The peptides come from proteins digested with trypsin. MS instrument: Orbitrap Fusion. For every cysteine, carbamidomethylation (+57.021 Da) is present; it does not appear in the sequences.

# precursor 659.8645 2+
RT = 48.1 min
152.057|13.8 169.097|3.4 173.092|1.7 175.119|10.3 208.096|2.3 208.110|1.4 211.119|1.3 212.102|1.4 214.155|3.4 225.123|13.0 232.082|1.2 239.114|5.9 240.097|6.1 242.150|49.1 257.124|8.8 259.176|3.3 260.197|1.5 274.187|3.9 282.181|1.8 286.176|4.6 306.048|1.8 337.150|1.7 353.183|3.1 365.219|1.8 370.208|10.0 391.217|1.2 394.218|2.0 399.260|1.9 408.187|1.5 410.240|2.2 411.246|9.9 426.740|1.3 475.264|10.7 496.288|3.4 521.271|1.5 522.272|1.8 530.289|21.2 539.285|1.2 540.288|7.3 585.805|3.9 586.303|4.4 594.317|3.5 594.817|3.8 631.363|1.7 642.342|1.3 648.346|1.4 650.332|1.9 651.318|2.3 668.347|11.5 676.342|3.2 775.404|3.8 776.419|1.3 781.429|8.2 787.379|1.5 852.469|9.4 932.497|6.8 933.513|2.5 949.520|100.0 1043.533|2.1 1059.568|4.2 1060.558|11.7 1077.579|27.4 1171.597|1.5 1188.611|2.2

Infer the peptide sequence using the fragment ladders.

Precursor: m/z 659.8645; charge: 2+; neutral mass: 1317.714 Da.

y ladder, starting at 19.018 for water plus a proton, read from the C-terminus:
y1 175.119: +156.101 = R
y2 274.187: +99.068 = V
y3 411.246: +137.059 = H
y4 540.288: +129.042 = E
y5 668.347: +128.059 = Q
y6 781.429: +113.082 = L/I
y7 852.469: +71.040 = A
y8 949.520: +97.051 = P
y9 1077.579: +128.059 = Q
The gap from the last y ion to the whole peptide (MH+) is 241.14, which corresponds to a gap consistent with L/I + Q

The b ladder begins at 1.007 (a proton) and is read from the N-terminus:
b2 242.150: +241.143 = a gap consistent with L/I + Q
b3 370.208: +128.058 = Q

These singly charged ions give only part of the sequence: [241.143]QPALQEHVR. Each L may be isoleucine.

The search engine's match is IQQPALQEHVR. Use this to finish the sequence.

241.143: IQ, 241.143 by calculation
Its calculated mass is 1317.715 Da, and the precursor gives 1317.714.

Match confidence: very high
Annotation:
y1 175.119
y2 274.187
y3 411.246
y4 540.288
y5 668.347
y6 781.429
y6^2+ 391.217
y7 852.469
y7^2+ 426.740
y8 949.520
y8^2+ 475.264
y9 1077.579
b2 242.150
b3 370.208
y3-NH3 394.218
y4-H2O 522.272
y5-H2O 650.332
y5-NH3 651.318
y8-NH3 932.497
y9-H2O 1059.568
y9-NH3 1060.558
y9-H2O^2+ 530.289
y10-NH3 1188.611
y10-H2O^2+ 594.317
b2-NH3 225.123
b3-NH3 353.183
b5-NH3 521.271
a2 214.155
internal-PA 169.097
internal-QQ 257.124
internal-PAL 282.181
internal-QPAL 410.240
internal-PALQE 539.285
internal-PALQEH 676.342
y10-H2O^2+ isotope 594.817